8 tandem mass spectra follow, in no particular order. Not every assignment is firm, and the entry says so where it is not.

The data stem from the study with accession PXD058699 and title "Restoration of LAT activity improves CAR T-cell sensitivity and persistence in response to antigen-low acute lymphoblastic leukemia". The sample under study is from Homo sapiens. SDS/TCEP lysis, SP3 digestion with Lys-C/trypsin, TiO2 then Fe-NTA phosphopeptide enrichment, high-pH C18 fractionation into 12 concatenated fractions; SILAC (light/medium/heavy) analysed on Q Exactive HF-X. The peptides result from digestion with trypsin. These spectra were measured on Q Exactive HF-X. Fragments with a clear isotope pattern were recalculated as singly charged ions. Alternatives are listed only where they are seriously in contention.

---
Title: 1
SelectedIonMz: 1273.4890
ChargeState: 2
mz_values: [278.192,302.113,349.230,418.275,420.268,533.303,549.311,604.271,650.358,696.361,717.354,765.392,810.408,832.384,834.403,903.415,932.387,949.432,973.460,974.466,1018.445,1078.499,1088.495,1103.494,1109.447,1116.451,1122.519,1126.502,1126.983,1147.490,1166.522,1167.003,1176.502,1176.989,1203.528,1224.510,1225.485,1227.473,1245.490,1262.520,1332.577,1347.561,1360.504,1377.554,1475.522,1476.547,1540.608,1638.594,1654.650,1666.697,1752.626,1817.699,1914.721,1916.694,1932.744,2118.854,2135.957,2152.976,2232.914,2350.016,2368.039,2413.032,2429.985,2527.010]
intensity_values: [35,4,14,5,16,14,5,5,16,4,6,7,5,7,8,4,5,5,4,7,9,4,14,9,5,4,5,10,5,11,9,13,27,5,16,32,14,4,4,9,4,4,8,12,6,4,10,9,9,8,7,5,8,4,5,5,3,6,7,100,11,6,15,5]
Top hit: K[+4.0251]VWDYNYDDES[+79.9663]DS[+79.9663]DTEAAPR[+6.0201]
Probability correct: 99%
Precursor error: +1.2 ppm; Intensity explained: 38%; Cleavages seen: 15 of 19; Protein's organism: Homo sapiens; Measured neutral mass: 2544.963 Da
Peaks accounted for: 278.192 = y2; 1224.510 = p-H3PO4^2; 1203.528 = b9; 650.358 = y6; 420.268 = y4; 1088.495 = b8; 349.230 = y3; 533.303 = b4; 1638.594 = y14-H3PO4; 1360.504 = y12-H3PO4; 834.403 = y8-H3PO4; 765.392 = y7; 1752.626 = y15-H3PO4; 1475.522 = y13-H3PO4; 810.408 = b6; 949.432 = y9-H3PO4; 932.387 = y8; 418.275 = b3; 549.311 = y5; 696.361 = b5; 1245.490 = y11-H3PO4; 1116.451 = y10-H3PO4; 973.460 = b7; 1332.577 = b10

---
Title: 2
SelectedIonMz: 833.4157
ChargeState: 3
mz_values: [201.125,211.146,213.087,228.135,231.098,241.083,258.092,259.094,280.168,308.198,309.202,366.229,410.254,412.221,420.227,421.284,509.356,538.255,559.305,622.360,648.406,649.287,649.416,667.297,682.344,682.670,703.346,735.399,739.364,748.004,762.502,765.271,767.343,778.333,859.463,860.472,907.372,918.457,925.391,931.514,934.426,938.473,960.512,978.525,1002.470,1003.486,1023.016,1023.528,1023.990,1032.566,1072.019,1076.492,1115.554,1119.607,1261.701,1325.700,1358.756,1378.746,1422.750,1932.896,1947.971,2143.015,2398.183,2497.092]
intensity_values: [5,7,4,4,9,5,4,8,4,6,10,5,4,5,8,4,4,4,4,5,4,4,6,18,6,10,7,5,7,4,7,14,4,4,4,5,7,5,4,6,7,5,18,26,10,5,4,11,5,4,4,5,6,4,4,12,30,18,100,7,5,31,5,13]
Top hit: EVDK[+4.0251]T[+79.9663]PPPQPPLISSM[+15.9949]DSISQK[+4.0251]
Probability correct: 90%
Precursor error: -0.4 ppm; Intensity explained: 37%; Cleavages seen: 6 of 21; Protein's organism: Homo sapiens; Measured neutral mass: 2497.225 Da
Peaks accounted for: 1422.750 = y13; 978.525 = b9-H3PO4; 1325.700 = y12; 1002.470 = y9; 420.227 = internal PPPQ; 1932.896 = b17; 1115.554 = y10; 308.198 = internal PPL; 366.229 = y3; 938.473 = y9-CH4SO; 1076.492 = b9; 1003.486 = y18-NH3^2; 201.125 = a2; 559.305 = b5-H3PO4; 421.284 = internal PPLI; 1261.701 = y12-CH4SO

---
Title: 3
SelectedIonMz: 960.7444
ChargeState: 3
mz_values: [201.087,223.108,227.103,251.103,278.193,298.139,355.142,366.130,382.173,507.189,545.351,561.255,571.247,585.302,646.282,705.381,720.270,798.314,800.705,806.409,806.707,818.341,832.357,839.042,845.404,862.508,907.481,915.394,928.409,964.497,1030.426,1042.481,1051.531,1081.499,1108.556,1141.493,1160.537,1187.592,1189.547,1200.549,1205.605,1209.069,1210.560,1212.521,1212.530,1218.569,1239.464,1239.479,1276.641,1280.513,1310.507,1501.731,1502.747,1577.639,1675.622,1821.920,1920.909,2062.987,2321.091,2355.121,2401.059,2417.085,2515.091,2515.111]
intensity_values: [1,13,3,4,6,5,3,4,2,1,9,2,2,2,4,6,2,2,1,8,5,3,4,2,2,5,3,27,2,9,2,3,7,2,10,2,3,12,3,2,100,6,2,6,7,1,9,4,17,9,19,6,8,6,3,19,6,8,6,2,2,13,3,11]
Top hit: SYDPPC[+57.0215]PGHWT[+79.9663]PEAPGSGTTC[+57.0215]PGLPR[+6.0201]
Probability correct: 99%
Precursor error: -0.9 ppm; Intensity explained: 57%; Cleavages seen: 13 of 25; Protein's organism: Homo sapiens; Measured neutral mass: 2879.211 Da
Peaks accounted for: 1205.605 = y12; 1276.641 = y13; 223.108 = a2; 1187.592 = y12-H2O; 1108.556 = y11; 545.351 = y5; 964.497 = y9; 1280.513 = b11-H3PO4; 2062.987 = y20-H3PO4; 1502.747 = y15; 1051.531 = y10; 705.381 = y6; 1577.639 = b14-H3PO4; 278.193 = y2; 1209.069 = y23-H3PO4^2; 298.139 = internal PEA; 366.130 = b3; 251.103 = b2; 2515.091 = y23; 355.142 = internal PPC[+57.0215]; 227.103 = internal PE; 1675.622 = b14; 907.481 = y8; 1160.537 = y22-H3PO4^2; 720.270 = b6; 839.042 = y23^3; 201.087 = internal EA

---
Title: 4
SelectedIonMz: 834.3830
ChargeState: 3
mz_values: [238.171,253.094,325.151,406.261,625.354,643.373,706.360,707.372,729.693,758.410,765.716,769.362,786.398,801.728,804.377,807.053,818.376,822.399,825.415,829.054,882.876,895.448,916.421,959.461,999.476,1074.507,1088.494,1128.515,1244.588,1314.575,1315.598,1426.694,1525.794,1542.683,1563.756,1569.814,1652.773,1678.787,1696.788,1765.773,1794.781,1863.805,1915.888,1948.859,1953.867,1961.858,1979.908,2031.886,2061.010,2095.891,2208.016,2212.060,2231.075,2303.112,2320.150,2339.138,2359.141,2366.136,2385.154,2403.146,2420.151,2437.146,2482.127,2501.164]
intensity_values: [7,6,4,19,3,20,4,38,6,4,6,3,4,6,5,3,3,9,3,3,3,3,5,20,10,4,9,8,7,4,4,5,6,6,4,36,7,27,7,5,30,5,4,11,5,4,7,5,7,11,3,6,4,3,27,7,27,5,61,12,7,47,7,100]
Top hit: TATS[+79.9663]PK[+4.0251]ETVEEGVEHDPGM[+15.9949]PASK[+4.0251]
Probability correct: 45%
Close rivals: T[+79.9663]ATSPK[+4.0251]ETVEEGVEHDPGM[+15.9949]PASK[+4.0251], probability 35%; TAT[+79.9663]SPK[+4.0251]ETVEEGVEHDPGM[+15.9949]PASK[+4.0251], probability 15%
The peaks do not settle the modification site.
Protein's organism: Homo sapiens; Measured neutral mass: 2500.127 Da
Peaks accounted for (first sequence): 707.372 = y7; 1794.781 = b16; 643.373 = y7-CH4SO; 959.461 = y9; 406.261 = y4; 1948.859 = b18; 2095.891 = b19; 999.476 = b9; 822.399 = y8; 1088.494 = y10; 1128.515 = b10; 238.171 = y2; 1696.788 = b16-H3PO4; 1244.588 = y12; 2061.010 = y19; 1542.683 = b14; 801.728 = p-H3PO4^3; 916.421 = y17^2; 2031.886 = b19-CH4SO; 2231.075 = y21-H3PO4; 1314.575 = b12

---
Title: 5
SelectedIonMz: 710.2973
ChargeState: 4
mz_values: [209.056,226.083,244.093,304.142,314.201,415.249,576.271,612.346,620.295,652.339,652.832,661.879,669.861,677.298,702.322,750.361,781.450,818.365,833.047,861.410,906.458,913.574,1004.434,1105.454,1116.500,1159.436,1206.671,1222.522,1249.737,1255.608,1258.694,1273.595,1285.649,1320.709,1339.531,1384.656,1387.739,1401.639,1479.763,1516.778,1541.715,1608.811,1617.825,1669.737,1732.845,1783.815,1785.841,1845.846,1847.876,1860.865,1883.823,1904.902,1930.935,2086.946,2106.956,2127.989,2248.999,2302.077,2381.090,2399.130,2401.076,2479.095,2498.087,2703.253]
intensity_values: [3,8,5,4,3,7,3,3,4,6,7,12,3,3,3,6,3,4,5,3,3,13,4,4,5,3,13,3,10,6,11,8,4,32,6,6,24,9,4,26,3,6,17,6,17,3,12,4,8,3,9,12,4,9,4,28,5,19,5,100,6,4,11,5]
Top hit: ENPPVEDS[+79.9663]S[+79.9663]DEDDK[+4.0251]R[+6.0201]NQGNLYDK[+4.0251]
Probability correct: 50%
Measured neutral mass: 2837.160 Da
Peaks accounted for: 1249.737 = y10; 226.083 = b2-H2O; 1608.811 = y13; 244.093 = b2; 1479.763 = y12

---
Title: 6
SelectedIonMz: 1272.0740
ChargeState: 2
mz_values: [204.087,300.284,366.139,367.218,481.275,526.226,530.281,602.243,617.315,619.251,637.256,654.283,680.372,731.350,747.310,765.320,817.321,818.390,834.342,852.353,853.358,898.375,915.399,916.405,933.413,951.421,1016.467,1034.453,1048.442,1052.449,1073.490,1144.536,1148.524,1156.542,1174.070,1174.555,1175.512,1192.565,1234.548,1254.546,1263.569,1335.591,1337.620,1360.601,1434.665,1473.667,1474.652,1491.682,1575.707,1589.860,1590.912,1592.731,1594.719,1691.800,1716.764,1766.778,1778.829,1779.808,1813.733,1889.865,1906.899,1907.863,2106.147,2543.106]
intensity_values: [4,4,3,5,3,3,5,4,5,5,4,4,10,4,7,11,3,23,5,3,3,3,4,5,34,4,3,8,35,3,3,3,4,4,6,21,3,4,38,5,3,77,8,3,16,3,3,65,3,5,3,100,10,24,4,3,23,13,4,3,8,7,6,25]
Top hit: YGSGSGQQSVTGVTSVDDSNSYWR[+6.0201]
Probability correct: 99%
Precursor error: +1.2 ppm; Intensity explained: 74%; Cleavages seen: 15 of 23; Protein's organism: Homo sapiens; Measured neutral mass: 2542.133 Da
Peaks accounted for: 1592.731 = y14; 1335.591 = y11; 1491.682 = y13; 1234.548 = y10; 1048.442 = y8; 933.413 = y7; 1691.800 = y15; 818.390 = y6; 1778.829 = y16; 1434.665 = y12; 765.320 = b8; 1906.899 = y17; 1034.453 = b11-H2O; 747.310 = b8-H2O; 367.218 = y2; 834.342 = b9-H2O; 617.315 = y4; 530.281 = y3; 619.251 = b7-H2O; 637.256 = b7; 731.350 = y5; 951.421 = b10; 915.399 = y7-H2O; 1575.707 = y14-NH3; 1889.865 = y17-NH3; 1263.569 = p-NH3^2; 1052.449 = b11; 1473.667 = y13-H2O; 853.358 = b9 iso1; 852.353 = b9; 1474.652 = y13-NH3

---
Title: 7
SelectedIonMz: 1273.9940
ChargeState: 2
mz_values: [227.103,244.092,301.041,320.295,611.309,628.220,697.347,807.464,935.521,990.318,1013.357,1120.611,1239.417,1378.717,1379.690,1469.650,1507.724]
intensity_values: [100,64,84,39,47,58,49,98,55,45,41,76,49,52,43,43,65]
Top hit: K[+4.0251]FVEWLQNAEEES[+79.9663]ES[+79.9663]EGEEN
Probability correct: 90%
Precursor error: +0.8 ppm; Intensity explained: 28%; Cleavages seen: 3 of 19; Protein's organism: Homo sapiens; Measured neutral mass: 2545.973 Da
Peaks accounted for: 807.464 = b6; 1507.724 = b12; 244.092 = y2-H2O; 935.521 = b7

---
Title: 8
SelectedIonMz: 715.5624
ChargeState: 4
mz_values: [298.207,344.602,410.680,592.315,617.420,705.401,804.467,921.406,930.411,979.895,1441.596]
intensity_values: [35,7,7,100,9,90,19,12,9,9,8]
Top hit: R[+6.0201]NTVDLVTTC[+57.0215]HIHS[+79.9663]SS[+79.9663]DDEIDFK[+4.0251]
Probability correct: 10%
Close rivals: R[+6.0201]NTVDLVTTC[+57.0215]HIHS[+79.9663]S[+79.9663]SDDEIDFK[+4.0251], probability 5%; R[+6.0201]NTVDLVTTC[+57.0215]HIHSS[+79.9663]S[+79.9663]DDEIDFK[+4.0251], probability 5%; R[+6.0201]NTVDLVT[+79.9663]TC[+57.0215]HIHSSS[+79.9663]DDEIDFK[+4.0251], probability 5%
The peaks do not settle the modification site.
Measured neutral mass: 2858.220 Da
Peaks accounted for (first sequence): 592.315 = b5; 705.401 = b6; 298.207 = y2; 804.467 = b7